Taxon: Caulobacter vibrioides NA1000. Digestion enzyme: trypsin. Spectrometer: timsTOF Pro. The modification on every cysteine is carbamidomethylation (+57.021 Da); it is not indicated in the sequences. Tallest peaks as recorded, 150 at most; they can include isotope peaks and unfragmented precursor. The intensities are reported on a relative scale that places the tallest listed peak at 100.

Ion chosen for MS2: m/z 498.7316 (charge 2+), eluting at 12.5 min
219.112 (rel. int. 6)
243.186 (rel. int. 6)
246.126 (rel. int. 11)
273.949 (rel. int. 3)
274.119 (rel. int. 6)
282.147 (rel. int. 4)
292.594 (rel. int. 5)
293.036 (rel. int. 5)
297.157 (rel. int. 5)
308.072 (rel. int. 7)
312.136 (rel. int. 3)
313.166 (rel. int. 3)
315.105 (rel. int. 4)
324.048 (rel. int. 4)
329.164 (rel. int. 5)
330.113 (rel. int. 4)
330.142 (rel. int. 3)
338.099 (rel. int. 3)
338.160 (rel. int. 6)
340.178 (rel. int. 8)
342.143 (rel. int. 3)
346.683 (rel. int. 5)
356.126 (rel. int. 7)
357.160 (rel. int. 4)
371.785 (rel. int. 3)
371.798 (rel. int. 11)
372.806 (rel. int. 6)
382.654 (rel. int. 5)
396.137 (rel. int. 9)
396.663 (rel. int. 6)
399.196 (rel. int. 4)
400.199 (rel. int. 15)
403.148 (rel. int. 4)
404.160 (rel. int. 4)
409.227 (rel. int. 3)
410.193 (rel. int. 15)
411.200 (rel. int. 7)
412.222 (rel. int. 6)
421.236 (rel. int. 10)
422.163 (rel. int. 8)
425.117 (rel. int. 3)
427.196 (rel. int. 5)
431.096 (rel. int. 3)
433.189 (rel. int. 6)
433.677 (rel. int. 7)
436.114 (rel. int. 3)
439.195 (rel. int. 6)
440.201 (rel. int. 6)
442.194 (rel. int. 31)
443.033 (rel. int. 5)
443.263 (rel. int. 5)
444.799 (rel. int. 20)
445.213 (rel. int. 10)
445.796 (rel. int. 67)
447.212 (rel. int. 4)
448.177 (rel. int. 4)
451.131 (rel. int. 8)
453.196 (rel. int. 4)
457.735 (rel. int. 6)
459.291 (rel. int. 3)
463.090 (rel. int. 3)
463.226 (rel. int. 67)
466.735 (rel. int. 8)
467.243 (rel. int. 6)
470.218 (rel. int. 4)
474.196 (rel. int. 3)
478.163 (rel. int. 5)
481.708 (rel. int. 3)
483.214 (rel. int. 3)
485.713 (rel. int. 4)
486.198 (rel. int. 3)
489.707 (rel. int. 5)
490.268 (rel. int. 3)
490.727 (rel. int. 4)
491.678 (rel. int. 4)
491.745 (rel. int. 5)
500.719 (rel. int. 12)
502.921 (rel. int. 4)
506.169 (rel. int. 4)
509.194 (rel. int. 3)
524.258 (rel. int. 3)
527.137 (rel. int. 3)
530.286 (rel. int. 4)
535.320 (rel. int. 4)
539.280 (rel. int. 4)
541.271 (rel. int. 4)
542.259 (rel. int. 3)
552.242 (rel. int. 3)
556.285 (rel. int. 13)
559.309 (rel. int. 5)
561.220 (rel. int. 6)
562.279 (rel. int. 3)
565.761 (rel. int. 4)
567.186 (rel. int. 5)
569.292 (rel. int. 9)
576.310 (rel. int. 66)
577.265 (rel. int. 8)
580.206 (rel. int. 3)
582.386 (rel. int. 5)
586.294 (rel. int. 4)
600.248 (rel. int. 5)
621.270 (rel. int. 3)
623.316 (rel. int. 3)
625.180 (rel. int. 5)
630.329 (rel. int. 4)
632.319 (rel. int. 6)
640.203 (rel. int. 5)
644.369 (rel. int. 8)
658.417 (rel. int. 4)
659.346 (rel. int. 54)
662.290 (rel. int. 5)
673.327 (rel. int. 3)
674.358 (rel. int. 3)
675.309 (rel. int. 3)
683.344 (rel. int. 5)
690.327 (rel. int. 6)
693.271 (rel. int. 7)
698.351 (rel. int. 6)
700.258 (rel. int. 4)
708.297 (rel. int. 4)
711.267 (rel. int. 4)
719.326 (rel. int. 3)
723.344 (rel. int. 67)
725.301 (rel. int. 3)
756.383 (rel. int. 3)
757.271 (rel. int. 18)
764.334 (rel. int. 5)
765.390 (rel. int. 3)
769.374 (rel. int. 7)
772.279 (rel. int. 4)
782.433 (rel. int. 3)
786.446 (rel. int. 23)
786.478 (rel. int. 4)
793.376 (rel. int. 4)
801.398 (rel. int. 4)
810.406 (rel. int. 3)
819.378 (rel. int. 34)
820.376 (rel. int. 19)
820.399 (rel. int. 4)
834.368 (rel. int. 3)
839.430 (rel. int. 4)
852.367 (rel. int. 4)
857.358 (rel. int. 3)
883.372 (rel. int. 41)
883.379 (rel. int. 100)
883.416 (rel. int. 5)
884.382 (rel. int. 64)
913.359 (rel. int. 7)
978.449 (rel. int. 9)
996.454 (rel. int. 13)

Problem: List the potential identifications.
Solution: {"ICM[+15.9949]ISNSR": "fairly high"}

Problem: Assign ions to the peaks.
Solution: 883.379 y7, 463.226 y4, 723.344 y6, 576.310 y5, 884.382 y7+i, 659.346 y6-CH4SO, 819.378 y7-CH4SO, 442.194 y7²⁺, 820.376 y7-CH4SO+i, 410.193 y7-CH4SO²⁺, 996.454 precursor, 246.126 a2, 445.213 y4-H2O, 466.735 precursor-CH4SO²⁺, 433.677 y7-NH3²⁺, 433.189 y7-H2O²⁺, 274.119 b2, 357.160 b3-CH4SO, 403.148 b3-H2O, 621.270 b5